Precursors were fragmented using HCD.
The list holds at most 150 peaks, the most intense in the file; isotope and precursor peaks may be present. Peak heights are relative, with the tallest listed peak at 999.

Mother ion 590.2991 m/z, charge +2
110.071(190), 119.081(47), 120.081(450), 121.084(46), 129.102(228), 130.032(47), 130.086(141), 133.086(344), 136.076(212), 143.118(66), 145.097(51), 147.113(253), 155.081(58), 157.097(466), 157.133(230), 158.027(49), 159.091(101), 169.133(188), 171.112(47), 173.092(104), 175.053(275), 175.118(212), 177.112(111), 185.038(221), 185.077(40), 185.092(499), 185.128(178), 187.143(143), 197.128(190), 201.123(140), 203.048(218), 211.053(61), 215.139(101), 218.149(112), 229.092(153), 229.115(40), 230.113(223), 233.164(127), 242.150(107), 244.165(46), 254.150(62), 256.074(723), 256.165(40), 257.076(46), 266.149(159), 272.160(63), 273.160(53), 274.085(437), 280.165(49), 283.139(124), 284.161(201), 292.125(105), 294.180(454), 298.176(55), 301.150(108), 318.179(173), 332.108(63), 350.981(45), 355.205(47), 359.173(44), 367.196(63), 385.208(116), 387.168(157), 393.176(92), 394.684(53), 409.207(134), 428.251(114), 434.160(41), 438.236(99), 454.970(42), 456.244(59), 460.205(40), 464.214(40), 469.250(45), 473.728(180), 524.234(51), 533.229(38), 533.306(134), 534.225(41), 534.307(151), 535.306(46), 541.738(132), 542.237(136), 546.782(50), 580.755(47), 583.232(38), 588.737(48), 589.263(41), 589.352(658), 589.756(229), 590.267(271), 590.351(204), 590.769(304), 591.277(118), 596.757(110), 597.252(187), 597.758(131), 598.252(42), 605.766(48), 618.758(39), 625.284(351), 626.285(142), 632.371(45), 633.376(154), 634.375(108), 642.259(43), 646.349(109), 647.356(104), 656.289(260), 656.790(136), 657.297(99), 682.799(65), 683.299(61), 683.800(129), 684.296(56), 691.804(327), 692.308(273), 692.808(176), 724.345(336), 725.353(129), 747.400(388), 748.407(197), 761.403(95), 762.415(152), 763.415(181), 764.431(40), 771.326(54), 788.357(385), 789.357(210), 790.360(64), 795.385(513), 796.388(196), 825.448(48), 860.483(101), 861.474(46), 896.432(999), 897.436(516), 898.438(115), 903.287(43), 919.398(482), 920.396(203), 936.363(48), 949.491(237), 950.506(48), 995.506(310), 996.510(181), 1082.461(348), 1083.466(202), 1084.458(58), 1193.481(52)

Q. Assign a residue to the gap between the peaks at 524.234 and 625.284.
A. Observed 101.050, residue mass 101.048, matched to threonine (T).

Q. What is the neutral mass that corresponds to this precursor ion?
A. Result 1178.584 Da; calc: (m/z − 1.00728) × 2.

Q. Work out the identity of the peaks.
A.
  147.113 y_1 +K
  294.180 y_2 +F
  409.207 y_3 +D
  524.234 y_4 +D
  625.284 y_5 +T
  724.345 y_6 +V
  795.385 y_7 +A
  896.432 y_8 +T
  995.506 y_9 +V
  546.782 y_10++ +P
  185.092 b_2 +SP
  284.161 b_3 +V
  385.208 b_4 +T
  456.244 b_5 +A
  129.102 y_1-H2O
  130.086 y_1-NH3
  266.149 b_3-H2O
  367.196 b_4-H2O
  438.236 b_5-H2O
  157.097 a_2
  256.165 a_3
  428.251 a_5
  254.150 internal-VTA-H2O
  272.160 internal-VTA
  280.165 internal-PVT-H2O
  298.176 internal-PVT
  332.108 internal-TDD
  120.081 Imm-F
  121.084 Imm-F 13C
  626.285 y_5 13C
  725.353 y_6 13C
  796.388 y_7 13C
  897.436 y_8 13C
  898.438 y_8 13C2
  996.510 y_9 13C

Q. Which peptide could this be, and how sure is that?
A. SPVTAVTDDFK
Match confidence: secure

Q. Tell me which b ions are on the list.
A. b2, b3, b4 and b5.

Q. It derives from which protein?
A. Solute carrier family 15 member 1 (SLC15A1, P46059), residues 445 to 455.